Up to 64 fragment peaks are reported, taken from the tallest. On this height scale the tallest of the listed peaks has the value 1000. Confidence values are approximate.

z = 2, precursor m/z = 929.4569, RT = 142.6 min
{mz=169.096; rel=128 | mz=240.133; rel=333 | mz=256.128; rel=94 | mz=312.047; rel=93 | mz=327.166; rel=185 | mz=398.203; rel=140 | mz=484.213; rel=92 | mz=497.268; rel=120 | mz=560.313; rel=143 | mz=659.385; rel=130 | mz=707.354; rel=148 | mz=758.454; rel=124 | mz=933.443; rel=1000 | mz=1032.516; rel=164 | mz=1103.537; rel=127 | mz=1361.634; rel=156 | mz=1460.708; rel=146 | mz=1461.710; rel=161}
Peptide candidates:
  ASPAAVEEAVPEWASCLK: probable
Modifications: none
Chemical formula: C82H128N20O27S
Mass error: +0.8 ppm
Bonds covered: 8 of 17
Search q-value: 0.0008
Neutral mass: 1856.899 Da
Stretches of unproven order: A1-P3, P11-E12, W13-K18
Peak labels:
933.44 → y8
240.13 → int. PAA
327.17 → b4
1032.52 → y9
1461.71 → y13 13C
1361.63 → y12
707.35 → y6
1460.71 → y13
398.20 → b5
169.10 → int. PA
1103.54 → y10
497.27 → b6
256.13 → b3

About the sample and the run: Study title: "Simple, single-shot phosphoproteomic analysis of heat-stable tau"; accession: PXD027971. Species listed for the study: Macaca mulatta and Rattus norvegicus. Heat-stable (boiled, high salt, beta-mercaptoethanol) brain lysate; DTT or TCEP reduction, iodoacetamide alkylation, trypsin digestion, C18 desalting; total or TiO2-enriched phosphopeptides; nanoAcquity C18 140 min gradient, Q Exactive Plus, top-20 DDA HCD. Recorded for this sample: material: dorsolateral prefrontal cortex; time: 7 years of age; age group: young; extract: heat-stable fraction, total lysate (unenriched). The proteins had been digested by trypsin.